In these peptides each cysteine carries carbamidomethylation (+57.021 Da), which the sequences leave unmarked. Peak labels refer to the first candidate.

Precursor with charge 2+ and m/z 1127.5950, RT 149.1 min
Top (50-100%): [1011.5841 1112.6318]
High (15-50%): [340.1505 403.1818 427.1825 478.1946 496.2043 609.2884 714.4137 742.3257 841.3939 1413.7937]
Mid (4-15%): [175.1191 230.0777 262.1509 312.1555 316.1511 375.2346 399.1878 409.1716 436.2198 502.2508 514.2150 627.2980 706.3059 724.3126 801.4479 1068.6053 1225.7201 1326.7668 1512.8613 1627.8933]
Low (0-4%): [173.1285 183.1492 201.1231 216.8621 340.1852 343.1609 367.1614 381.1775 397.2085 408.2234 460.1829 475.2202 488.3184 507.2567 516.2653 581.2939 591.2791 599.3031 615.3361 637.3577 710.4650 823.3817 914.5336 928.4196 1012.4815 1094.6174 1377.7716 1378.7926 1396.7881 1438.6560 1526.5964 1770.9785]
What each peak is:
175.1191 y1 +R
262.1509 y2 +S
375.2346 y3 +I
488.3184 y4 +I
714.4137 y6 +PE
801.4479 y7 +S
914.5336 y8 +L
1011.5841 y9 +P
1112.6318 y10 +T
1225.7201 y11 +L
1326.7668 y12 +T
1413.7937 y13 +S
1512.8613 y14 +V
1627.8933 y15 +D
340.1505 b3 +[-17.0265]-QDL
427.1825 b4 +S
514.2150 b5 +S
627.2980 b6 +L
742.3257 b7 +D
841.3939 b8 +V
928.4196 b9 +S
1094.6174 y10-H2O
409.1716 b4-H2O
496.2043 b5-H2O
609.2884 b6-H2O
724.3126 b7-H2O
823.3817 b8-H2O
312.1555 a3
399.1878 a4
599.3031 a6
173.1285 int(LS-CO)
201.1231 int(LS)
316.1511 int(DLS)
340.1852 int(PEI)
403.1818 int(DLSS)
637.3577 int(PLSPEI)
Leading candidate: [-17.0265]-QDLSSLDVSTLTPLSPEIISR - 99%
Mods: cyclisation to pyroglutamate on the N-terminus
Molecular formula: C98H164N24O36
Precursor error: +0.6 ppm
Explained intensity: 83%
Cleavages seen: 17 of 20
Observed mass: 2253.175 Da
Order not fixed by the main ion series: Q1-L3, P16-E17

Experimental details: The sample was obtained from Dicentrarchus labrax. Sample conditions: material: liver; time: 85 days of feeding. The proteins underwent trypsin digestion. The peptides were measured on Q Exactive.